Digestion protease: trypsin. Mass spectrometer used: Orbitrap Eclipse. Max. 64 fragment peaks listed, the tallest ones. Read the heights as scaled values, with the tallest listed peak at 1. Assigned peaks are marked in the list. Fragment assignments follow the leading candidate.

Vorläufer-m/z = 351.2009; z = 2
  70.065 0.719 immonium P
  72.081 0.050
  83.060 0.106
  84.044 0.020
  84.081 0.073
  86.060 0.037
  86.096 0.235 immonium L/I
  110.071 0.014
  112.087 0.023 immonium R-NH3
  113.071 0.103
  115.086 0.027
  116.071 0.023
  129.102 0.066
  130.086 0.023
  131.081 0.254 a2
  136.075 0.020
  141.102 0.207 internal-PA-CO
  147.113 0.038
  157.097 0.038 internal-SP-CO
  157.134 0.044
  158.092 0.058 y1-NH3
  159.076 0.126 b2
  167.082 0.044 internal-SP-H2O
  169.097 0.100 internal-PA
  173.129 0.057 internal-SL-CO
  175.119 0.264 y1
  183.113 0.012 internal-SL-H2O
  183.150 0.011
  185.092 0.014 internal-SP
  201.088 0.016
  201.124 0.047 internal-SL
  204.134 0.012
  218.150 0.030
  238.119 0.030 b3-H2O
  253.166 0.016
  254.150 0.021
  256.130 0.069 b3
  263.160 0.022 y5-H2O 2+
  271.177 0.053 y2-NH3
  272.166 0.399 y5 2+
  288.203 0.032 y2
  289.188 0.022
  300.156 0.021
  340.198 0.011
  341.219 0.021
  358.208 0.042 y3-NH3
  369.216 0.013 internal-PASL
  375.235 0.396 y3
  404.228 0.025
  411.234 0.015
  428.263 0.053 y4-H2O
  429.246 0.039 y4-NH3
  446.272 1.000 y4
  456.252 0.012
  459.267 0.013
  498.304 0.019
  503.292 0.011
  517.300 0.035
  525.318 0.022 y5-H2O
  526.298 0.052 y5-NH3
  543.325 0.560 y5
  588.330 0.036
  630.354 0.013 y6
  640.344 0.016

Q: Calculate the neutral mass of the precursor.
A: 700.387 Da, obtained as 2 × (m/z − 1.00728).

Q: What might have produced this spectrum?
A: ASPASLR (95%)

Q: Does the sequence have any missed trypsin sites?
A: No.

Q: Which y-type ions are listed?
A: y1, y2, y3, y4, y5 and y6.